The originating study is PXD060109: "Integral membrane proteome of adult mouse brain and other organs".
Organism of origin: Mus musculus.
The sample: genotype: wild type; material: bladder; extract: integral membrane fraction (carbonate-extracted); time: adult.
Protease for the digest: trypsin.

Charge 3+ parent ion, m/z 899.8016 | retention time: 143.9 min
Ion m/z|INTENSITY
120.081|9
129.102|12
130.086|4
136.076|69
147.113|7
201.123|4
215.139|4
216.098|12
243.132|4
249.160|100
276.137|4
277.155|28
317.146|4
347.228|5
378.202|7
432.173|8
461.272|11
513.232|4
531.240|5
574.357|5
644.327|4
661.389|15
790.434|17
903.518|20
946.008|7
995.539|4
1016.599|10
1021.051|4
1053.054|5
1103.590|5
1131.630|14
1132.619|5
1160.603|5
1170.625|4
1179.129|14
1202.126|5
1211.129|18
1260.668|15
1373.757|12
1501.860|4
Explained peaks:
y1: 147.113
y3: 347.228
y4: 461.272
y5: 574.357
y6: 661.389
y7: 790.434
y8: 903.518
y9: 1016.599
y10: 1131.630
y11: 1260.668
y12: 1373.757
y13: 1501.860
y16++: 946.008
y17++: 995.539
y18++: 1053.054
y19++: 1103.590
y20++: 1160.603
y21++: 1211.129
b2: 277.155
b3: 378.202
y1-H2O: 129.102
y1-NH3: 130.086
y18-CH4SO++: 1021.051
y21-CH4SO++: 1179.129
y21-H2O++: 1202.126
a2: 249.160
internal SI: 201.123
internal IT: 215.139
internal TN: 216.098
internal LE: 243.132
internal M[+15.9949]K: 276.137
internal TNT: 317.146
internal TNTD: 432.173
Y immonium: 136.076
Suggested sequence: YITNTDVLEM[+15.9949]KLEDILESINSIK
Certainty: 0.99
Molecular formula: C118H197N27O42S; Calculated monoisotopic mass: 2696.3830 Da; Mass error: -0.0 ppm; Intensity explained: 94%; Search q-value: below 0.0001; Source protein: Transmembrane emp24 domain-containing protein 5 (Tmed5, Q9CXE7); Taxon: Mus musculus; Observed mass: 2696.383 Da